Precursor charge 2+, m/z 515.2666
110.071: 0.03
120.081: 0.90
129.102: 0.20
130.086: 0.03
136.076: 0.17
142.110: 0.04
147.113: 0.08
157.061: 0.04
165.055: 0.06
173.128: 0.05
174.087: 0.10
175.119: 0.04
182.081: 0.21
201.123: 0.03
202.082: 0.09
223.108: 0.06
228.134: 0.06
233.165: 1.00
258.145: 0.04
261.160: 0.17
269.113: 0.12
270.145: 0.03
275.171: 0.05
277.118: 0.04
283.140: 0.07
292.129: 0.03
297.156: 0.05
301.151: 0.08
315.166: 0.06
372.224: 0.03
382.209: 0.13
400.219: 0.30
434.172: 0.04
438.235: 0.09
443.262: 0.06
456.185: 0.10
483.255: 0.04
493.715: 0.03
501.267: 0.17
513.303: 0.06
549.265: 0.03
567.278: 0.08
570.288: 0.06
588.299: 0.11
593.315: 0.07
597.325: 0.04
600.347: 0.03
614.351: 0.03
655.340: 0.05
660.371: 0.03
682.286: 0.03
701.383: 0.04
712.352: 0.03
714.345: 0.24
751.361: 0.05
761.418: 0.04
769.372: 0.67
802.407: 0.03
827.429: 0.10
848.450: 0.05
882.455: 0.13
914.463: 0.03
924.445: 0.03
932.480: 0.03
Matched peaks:
y1	182.08
y2	269.11
y5	597.33
y6	712.35
y7	769.37
y8	882.46
b2	261.16
b6	660.37
b7	761.42
b8	848.45
y7-H2O	751.36
a2	233.17
int(VT-CO)	173.13
int(VT)	201.12
int(GDK)	301.15
int(GDKV)	400.22
imm(F)	120.08
imm(Y)	136.08
Potential peptides:
1) FLGDKVTSY - 0.99
Molecular formula: C48H72N10O15 | Theoretical neutral mass: 1028.5179 Da | Precursor mass error: +0.8 ppm | Intensity explained: 58% | Protein: Basement membrane-specific heparan sulfate proteoglycan core protein (HSPG2, P98160) | Location: 997-1005 | Protein's organism: Homo sapiens

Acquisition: Taxon: Homo sapiens. Proteins were subjected to digestion with trypsin. Fragment spectra were generated by HCD and measured on Orbitrap Fusion Lumos.